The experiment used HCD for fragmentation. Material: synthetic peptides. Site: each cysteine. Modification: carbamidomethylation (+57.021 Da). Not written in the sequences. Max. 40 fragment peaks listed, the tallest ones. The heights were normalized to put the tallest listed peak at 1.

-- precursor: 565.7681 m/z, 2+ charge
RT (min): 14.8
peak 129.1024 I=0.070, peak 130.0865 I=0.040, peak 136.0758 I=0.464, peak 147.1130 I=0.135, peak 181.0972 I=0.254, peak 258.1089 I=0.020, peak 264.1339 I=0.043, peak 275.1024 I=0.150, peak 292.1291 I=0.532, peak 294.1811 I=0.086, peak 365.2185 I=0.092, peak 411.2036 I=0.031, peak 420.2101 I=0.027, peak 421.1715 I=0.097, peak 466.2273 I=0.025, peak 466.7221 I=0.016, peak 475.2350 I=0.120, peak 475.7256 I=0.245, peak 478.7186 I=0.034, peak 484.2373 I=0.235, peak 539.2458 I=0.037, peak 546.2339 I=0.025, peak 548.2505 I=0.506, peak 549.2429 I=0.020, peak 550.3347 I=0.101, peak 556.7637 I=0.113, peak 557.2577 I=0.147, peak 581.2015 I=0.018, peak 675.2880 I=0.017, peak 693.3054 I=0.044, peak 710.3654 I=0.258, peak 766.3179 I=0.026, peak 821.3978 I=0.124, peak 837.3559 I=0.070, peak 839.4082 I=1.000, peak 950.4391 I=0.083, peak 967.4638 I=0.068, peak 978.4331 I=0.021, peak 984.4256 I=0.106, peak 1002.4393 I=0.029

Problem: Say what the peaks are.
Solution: 839.4082 -> y7, 292.1291 -> b2, 136.0758 -> Imm-Y, 710.3654 -> y6, 475.7256 -> y8-NH3++, 484.2373 -> y8++, 275.1024 -> b2-NH3, 557.2577 -> prec-NH3++, 147.1130 -> y1, 821.3978 -> y7-H2O, 475.2350 -> y8-H2O++, 556.7637 -> prec-H2O++, 984.4256 -> b8, 550.3347 -> y5, 421.1715 -> b3, 365.2185 -> y3, 294.1811 -> y2, 950.4391 -> y8-NH3, 837.3559 -> b7, 129.1024 -> y1-H2O, 967.4638 -> y8, 264.1339 -> a2, 130.0865 -> y1-NH3, 411.2036 -> y7-H2O++, 420.2101 -> y7++, 766.3179 -> b6, 258.1089 -> internal QE, 581.2015 -> b4

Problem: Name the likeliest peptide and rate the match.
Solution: YQECGKAFK
Match probability: 0.99
Could also be: n/a

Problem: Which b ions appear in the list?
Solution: b2, b3, b4, b6, b7 and b8.